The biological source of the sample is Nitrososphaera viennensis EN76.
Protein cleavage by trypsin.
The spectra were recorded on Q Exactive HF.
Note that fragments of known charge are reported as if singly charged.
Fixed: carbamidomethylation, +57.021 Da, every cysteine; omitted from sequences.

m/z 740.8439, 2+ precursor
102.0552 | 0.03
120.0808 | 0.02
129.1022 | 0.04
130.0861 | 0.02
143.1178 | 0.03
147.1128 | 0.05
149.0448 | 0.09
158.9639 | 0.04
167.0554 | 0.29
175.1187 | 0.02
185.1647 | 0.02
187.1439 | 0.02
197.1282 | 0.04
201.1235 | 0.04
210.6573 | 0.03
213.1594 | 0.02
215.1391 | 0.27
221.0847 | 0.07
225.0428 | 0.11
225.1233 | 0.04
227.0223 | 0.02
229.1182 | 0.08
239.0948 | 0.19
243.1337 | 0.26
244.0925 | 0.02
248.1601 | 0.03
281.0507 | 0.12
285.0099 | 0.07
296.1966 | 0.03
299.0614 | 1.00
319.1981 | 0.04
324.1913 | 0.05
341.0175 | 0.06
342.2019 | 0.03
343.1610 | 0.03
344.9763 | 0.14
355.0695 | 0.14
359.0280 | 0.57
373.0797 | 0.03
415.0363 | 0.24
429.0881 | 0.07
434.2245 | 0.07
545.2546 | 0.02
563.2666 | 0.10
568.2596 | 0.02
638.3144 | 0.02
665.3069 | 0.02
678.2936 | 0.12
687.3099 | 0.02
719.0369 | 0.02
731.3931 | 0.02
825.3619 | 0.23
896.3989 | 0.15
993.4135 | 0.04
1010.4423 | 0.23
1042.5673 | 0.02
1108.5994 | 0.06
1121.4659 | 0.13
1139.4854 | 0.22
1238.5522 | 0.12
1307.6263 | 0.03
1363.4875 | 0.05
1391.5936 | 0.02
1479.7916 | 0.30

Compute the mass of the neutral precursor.
1479.673 Da, from (m/z − 1.00728) × 2.

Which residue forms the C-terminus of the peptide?
Lysine [K].

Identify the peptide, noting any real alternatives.
ELVENAFDEDATK
ID confidence: firm

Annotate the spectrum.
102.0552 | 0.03 a_1
120.0808 | 0.02 F immonium
129.1022 | 0.04 y_1-H2O
130.0861 | 0.02 y_1-NH3
143.1178 | 0.03 none
147.1128 | 0.05 y_1
149.0448 | 0.09 none
158.9639 | 0.04 none
167.0554 | 0.29 none
175.1187 | 0.02 none
185.1647 | 0.02 none
187.1439 | 0.02 none
197.1282 | 0.04 none
201.1235 | 0.04 none
210.6573 | 0.03 none
213.1594 | 0.02 none
215.1391 | 0.27 a_2
221.0847 | 0.07 none
225.0428 | 0.11 none
225.1233 | 0.04 b_2-H2O
227.0223 | 0.02 none
229.1182 | 0.08 none
239.0948 | 0.19 none
243.1337 | 0.26 b_2
244.0925 | 0.02 none
248.1601 | 0.03 y_2
281.0507 | 0.12 none
285.0099 | 0.07 none
296.1966 | 0.03 none
299.0614 | 1.00 none
319.1981 | 0.04 y_3
324.1913 | 0.05 b_3-H2O
341.0175 | 0.06 none
342.2019 | 0.03 b_3
343.1610 | 0.03 internal VEN
344.9763 | 0.14 none
355.0695 | 0.14 none
359.0280 | 0.57 none
373.0797 | 0.03 none
415.0363 | 0.24 none
429.0881 | 0.07 none
434.2245 | 0.07 y_4
545.2546 | 0.02 y_5-H2O
563.2666 | 0.10 y_5
568.2596 | 0.02 b_5-NH3
638.3144 | 0.02 b_6-H2O
665.3069 | 0.02 none
678.2936 | 0.12 y_6
687.3099 | 0.02 none
719.0369 | 0.02 none
731.3931 | 0.02 none
825.3619 | 0.23 y_7
896.3989 | 0.15 y_8
993.4135 | 0.04 y_9-NH3
1010.4423 | 0.23 y_9
1042.5673 | 0.02 none
1108.5994 | 0.06 none
1121.4659 | 0.13 y_10-H2O
1139.4854 | 0.22 y_10
1238.5522 | 0.12 y_11
1307.6263 | 0.03 none
1363.4875 | 0.05 none
1391.5936 | 0.02 none
1479.7916 | 0.30 none

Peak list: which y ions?
y1, y2, y3, y4, y5, y6, y7, y8, y9, y10 and y11.